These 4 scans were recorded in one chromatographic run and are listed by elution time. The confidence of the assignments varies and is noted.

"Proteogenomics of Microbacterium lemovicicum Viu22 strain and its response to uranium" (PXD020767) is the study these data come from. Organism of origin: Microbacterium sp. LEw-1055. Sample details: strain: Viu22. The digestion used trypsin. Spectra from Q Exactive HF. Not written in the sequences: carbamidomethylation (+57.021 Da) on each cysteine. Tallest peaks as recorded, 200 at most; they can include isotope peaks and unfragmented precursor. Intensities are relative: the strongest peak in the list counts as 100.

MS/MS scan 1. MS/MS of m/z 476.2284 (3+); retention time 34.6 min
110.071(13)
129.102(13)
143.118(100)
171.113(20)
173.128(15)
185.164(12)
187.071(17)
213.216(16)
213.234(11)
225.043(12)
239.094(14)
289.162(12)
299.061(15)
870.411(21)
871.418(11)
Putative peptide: AVADAEPAHFEGGR - 0.60
Ions assigned: 110.07 (imm. H); 143.12 (a2); 171.11 (b2); 187.07 (int(AD)); 289.16 (y3); 870.41 (y8); 871.42 (y8 13C)

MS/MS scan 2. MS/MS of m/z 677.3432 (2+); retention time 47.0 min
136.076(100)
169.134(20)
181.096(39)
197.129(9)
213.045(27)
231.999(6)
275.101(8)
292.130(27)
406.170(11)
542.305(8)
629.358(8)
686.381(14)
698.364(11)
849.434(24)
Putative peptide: YQNVYGPGQSLK - 0.90
Calculated mass: 1352.6725 Da
Precursor mass error: -0.5 ppm
Ions assigned: 136.08 (imm. Y); 275.10 (b2-NH3); 292.13 (b2); 406.17 (b3); 629.36 (y6); 686.38 (y7); 849.43 (y8)

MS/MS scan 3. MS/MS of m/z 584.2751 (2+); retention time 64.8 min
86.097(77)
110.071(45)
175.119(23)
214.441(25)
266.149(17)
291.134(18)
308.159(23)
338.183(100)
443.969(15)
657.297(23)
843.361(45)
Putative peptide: NPLGEGFDYR - 0.90
Calculated mass: 1166.5356 Da
Precursor mass error: +0.0 ppm
Ions assigned: 86.10 (imm. L/I); 175.12 (y1); 308.16 (b3-NH3); 338.18 (y2); 657.30 (y5); 843.36 (y7)

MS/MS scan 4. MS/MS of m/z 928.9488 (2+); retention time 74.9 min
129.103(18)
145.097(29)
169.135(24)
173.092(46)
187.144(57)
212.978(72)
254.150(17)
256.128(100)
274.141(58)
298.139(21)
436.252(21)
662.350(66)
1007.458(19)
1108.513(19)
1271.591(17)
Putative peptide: TATIQAYTDETPEAFAK - 0.90
Calculated mass: 1855.8840 Da
Precursor mass error: -0.5 ppm
Ions assigned: 129.10 (y1-H2O); 145.10 (a2); 173.09 (b2); 256.13 (b3-H2O); 274.14 (b3); 298.14 (int(PEA)); 436.25 (y4); 662.35 (y6); 1007.46 (y9); 1108.51 (y10); 1271.59 (y11)